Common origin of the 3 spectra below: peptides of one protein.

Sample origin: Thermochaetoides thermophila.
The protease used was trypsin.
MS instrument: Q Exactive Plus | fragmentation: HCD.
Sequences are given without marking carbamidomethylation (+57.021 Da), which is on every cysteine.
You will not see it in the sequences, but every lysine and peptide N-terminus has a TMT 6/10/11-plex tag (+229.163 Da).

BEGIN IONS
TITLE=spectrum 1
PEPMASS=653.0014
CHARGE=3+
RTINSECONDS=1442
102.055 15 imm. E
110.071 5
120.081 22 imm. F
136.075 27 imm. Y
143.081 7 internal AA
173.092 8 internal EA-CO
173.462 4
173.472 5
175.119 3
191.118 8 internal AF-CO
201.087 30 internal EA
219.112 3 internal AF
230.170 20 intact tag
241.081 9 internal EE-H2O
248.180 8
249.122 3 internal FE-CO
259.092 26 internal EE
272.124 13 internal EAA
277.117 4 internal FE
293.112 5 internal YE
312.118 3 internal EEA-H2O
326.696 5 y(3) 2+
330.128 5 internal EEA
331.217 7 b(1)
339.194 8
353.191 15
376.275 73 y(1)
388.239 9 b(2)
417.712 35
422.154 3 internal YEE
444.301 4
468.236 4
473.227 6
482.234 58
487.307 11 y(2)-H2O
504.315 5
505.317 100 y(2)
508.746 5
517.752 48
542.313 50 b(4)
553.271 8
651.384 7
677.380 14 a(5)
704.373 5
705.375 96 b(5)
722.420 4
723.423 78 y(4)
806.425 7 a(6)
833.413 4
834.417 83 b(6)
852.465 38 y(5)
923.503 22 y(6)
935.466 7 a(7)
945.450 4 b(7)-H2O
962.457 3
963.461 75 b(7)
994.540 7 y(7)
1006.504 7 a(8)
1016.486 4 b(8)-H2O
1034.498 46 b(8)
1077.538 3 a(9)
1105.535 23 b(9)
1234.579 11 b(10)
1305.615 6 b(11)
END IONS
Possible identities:
  TGPGYEEAAEAFEK, 99%

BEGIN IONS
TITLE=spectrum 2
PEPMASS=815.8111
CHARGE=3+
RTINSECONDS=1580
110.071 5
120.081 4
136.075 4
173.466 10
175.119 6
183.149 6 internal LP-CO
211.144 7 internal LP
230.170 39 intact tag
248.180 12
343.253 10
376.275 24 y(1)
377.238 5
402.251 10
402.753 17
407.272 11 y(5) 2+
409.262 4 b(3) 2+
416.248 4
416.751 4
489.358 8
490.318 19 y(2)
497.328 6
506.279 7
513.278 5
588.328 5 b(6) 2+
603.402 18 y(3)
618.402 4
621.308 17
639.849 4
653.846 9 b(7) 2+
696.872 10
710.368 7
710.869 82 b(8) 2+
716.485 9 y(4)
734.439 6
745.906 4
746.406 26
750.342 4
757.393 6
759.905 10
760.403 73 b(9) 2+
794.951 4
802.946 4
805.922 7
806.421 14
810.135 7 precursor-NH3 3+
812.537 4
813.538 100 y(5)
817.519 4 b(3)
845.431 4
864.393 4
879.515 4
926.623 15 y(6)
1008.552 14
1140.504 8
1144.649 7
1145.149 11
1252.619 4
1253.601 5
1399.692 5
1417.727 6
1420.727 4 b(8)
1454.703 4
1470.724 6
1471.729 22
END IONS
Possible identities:
  ETKPTCMNVLPLINK, 99%
Looks chimeric with: FEDENFELK, charge 2, m/z 814.93; its peaks: y(2) 489.358, b(2) 506.279, y(3) 618.402, b(3) 621.308, b(5) 864.393, y(5) 879.515, y(6) 1008.552, b(7) 1140.504, y(8) 1252.619

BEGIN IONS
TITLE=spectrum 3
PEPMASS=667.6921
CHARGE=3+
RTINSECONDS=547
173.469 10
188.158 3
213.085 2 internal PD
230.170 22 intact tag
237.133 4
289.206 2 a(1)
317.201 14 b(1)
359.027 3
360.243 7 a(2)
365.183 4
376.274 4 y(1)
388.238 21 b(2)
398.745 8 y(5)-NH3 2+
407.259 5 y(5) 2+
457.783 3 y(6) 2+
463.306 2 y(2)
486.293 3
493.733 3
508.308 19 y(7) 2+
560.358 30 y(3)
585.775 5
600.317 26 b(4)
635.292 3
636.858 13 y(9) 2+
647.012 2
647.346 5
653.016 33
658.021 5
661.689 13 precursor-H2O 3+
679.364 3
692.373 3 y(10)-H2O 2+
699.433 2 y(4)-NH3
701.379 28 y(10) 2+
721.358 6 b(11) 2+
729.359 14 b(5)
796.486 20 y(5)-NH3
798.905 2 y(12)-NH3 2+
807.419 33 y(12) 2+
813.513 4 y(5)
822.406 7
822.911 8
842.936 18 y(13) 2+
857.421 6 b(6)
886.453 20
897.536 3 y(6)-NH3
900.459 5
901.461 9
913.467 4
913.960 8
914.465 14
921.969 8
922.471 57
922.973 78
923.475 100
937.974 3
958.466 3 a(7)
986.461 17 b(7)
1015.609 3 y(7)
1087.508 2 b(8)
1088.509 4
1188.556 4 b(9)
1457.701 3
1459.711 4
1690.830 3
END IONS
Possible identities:
  SAPDEQETTPRPSK, 99%

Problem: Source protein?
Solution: Mitochondrial import receptor subunit-like protein (CTHT_0062880, G0SE88, Chaetomium thermophilum).

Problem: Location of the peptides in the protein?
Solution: SAPDEQETTPRPSK (59-72), TGPGYEEAAEAFEK (310-323), ETKPTCMNVLPLINK (503-517).

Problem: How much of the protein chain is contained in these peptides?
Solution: covered=43; length=617 residues; coverage=7%